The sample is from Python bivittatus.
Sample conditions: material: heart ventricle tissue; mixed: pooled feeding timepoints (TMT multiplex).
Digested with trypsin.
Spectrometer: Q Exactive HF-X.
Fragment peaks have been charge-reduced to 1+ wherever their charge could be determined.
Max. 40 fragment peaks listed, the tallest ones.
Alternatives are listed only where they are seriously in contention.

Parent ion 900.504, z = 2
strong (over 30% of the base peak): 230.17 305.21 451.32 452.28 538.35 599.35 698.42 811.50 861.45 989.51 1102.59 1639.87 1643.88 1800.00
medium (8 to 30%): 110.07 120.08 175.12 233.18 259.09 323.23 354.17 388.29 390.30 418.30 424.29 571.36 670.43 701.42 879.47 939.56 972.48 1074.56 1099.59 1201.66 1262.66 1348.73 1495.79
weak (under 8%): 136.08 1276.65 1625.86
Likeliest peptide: (tmtpro)-FFVLQC(cam)YSK(tmtpro) - 99%
Molecular formula: C73[13C]14H132N14[15N]4O20S; Calculated mass: 1798.9937 Da; Share of listed intensity explained: 67%; Bonds covered: 8 of 8; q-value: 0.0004; Source protein: Platelet endothelial cell adhesion molecule (PECAM1, A0A9F2QZG0); Observed mass: 1798.993 Da; Order not fixed by the main ion series: none
Peak annotations: prec (1800.00); b3 (698.42); b1 (452.28); y1 (451.32); b2 (599.35); b4 (811.50); y4 (861.45); y6 (1102.59); y5 (989.51); whole tag (305.21); y2 (538.35); b5 (939.56); a1 (424.29); y3 (701.42); a3 (670.43); immonium F (120.08); b6 (1099.59); y7 (1201.66); y8 (1348.73); y5-NH3 (972.48); a2 (571.36); b7 (1262.66); immonium Y (136.08)